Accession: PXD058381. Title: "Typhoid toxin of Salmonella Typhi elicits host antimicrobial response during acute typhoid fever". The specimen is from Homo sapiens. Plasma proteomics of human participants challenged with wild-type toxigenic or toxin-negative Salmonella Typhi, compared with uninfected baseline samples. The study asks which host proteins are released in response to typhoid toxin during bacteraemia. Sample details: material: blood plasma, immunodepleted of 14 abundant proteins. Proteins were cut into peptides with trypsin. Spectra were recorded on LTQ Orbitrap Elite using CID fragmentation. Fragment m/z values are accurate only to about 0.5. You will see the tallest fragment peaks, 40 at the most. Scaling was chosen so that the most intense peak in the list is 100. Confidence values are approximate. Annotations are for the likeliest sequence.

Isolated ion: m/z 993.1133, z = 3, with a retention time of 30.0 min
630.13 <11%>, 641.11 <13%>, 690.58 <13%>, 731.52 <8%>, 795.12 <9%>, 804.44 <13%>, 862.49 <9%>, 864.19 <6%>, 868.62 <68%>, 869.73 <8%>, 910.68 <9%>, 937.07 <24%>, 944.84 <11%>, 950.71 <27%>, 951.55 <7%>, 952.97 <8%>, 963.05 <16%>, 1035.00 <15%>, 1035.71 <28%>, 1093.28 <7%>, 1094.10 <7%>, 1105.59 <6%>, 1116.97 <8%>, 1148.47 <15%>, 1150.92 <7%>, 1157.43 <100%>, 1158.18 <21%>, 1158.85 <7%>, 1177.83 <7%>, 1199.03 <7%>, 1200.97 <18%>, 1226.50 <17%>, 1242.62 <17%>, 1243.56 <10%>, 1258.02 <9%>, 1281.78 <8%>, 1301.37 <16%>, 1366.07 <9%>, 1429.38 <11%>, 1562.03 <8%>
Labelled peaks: 731.52 = y6 | 641.11 = y10++ | 868.62 = y15++ | 937.07 = y16++ +H | 1035.00 = y18++ +PV | 1157.43 = y20++ +PF | 1200.97 = y21++ +S | 1258.02 = y22++ +N | 1301.37 = y23++ +S | 1366.07 = y24++ +E | 1105.59 = b10 | 1242.62 = b11 +H | 690.58 = y18+++ or b13-NH3++ | 1243.56 = b11 isotope
Top hit: SC(+57.02)ESNSPFPVHPGTAEC(+57.02)C(+57.02)TKEGLERK, 0.90
Modifications: carbamidomethylation on C2, carbamidomethylation on C17 and carbamidomethylation on C18; Chemical formula: C122H193N37O44S3; Precursor error: +0.6 ppm; Share of listed intensity explained: 53%; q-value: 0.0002; Protein: Vitamin D-binding protein (GC, P02774); Species: Homo sapiens; Residues whose order the peaks leave open: S1-C2, P7-F8, P9-V10, P12-E16, C17-K20, E21-K26